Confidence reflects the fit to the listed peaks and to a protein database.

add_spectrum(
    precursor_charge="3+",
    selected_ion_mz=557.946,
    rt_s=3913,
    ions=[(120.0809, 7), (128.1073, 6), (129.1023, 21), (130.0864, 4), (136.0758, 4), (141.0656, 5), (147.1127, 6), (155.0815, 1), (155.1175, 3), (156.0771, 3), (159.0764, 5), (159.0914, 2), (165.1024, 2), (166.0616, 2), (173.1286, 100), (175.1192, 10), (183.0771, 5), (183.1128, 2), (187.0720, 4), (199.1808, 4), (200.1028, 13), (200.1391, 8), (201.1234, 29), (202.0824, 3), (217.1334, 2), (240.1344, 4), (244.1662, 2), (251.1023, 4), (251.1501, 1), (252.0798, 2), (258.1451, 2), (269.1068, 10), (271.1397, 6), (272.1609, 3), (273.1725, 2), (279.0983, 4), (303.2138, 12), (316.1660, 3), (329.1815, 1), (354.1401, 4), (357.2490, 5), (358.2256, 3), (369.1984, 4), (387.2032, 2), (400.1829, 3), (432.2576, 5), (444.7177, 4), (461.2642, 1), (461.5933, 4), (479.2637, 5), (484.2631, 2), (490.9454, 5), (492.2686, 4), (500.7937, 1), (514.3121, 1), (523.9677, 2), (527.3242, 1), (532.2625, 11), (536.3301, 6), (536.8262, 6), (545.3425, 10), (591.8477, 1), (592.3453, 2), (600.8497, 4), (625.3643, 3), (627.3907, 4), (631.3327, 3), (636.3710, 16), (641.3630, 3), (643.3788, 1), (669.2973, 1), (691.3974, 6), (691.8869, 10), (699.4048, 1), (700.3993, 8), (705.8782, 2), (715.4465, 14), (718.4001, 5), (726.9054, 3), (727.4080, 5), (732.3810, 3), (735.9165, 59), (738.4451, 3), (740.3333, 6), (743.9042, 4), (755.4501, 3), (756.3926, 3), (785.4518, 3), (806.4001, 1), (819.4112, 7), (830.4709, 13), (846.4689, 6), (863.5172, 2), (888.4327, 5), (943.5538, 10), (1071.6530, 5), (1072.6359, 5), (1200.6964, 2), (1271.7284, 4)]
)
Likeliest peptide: TDHPFAAISTVYHGR - 0.90
Chemical formula: C75H110N22O22 | Bonds covered: 9 of 14 | Taxon: Nematostella vectensis | Neutral mass: 1670.816 Da | Residues whose order the peaks leave open: T1-H3, P4-A6, H13-G14
Fragment annotation:
120.0809 → imm(F)
136.0758 → imm(Y)
175.1192 → y1
316.1660 → y5 2+
354.1401 → b3
369.1984 → y3
532.2625 → y4
631.3327 → y5
669.2973 → b6
732.3810 → y6
740.3333 → b7
819.4112 → y7
Probably co-isolated: TVAQAEKLDGLLEKR, 3+, precursor 557.65. Ions: b2 201.1234, b3 272.1609, y2 303.2138, y3 432.2576, y4 545.3425, y6 715.4465, y7 830.4709, y8 943.5538, y9 1071.6530, y10 1200.6964, y11 1271.7284

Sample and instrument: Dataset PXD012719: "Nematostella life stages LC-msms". This one is from Nematostella vectensis. The peptides come from proteins digested with trypsin. Fragmentation by HCD; spectra measured on Q Exactive.